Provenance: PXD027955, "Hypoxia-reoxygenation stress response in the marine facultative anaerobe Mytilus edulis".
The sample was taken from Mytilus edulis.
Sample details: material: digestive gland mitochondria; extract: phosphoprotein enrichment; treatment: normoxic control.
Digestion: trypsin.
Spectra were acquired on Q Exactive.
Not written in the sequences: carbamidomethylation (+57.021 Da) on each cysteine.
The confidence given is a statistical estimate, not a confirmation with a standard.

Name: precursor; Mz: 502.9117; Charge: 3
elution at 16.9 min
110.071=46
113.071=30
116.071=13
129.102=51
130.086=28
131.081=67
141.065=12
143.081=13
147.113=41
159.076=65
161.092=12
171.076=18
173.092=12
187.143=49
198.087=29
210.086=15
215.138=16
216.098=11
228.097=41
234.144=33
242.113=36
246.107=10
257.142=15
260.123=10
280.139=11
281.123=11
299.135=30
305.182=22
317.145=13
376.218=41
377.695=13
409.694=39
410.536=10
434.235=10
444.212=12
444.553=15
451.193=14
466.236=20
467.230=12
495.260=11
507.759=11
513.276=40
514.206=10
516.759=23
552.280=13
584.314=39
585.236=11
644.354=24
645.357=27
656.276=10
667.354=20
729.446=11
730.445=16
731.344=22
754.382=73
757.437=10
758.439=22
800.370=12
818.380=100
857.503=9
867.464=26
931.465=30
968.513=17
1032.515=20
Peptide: ASTGSATLSM(+15.99)AHAASK - 0.99
Monoisotopic mass: 1505.7144 Da
Mass error: -0.8 ppm
Bond coverage: 14 of 15
Measured neutral mass: 1505.713 Da
Peak assignments: {"110.071": "H immonium", "129.102": "y1-H2O", "130.086": "y1-NH3", "131.081": "a2", "141.065": "b2-H2O", "143.081": "internal AA", "147.113": "y1", "159.076": "b2", "173.092": "internal AT", "187.143": "internal TL-CO", "198.087": "internal GSA-H2O", "215.138": "internal TL", "216.098": "internal GSA", "228.097": "internal STG-H2O", "234.144": "y2", "242.113": "b3-H2O", "246.107": "internal STG", "257.142": "y5 2+", "260.123": "b3", "280.139": "internal AHA", "299.135": "b4-H2O", "305.182": "y3", "317.145": "b4", "376.218": "y4", "377.695": "y8-CH4SO 2+", "409.694": "y8 2+", "434.235": "y9-CH4SO 2+", "466.236": "y9 2+", "507.759": "y10-H2O 2+", "513.276": "y5", "516.759": "y10 2+", "552.280": "y11 2+", "584.314": "y6", "667.354": "y7-CH4SO", "731.344": "y7", "754.382": "y8-CH4SO", "800.370": "y8-H2O", "818.380": "y8", "867.464": "y9-CH4SO", "931.465": "y9", "968.513": "y10-CH4SO", "1032.515": "y10"}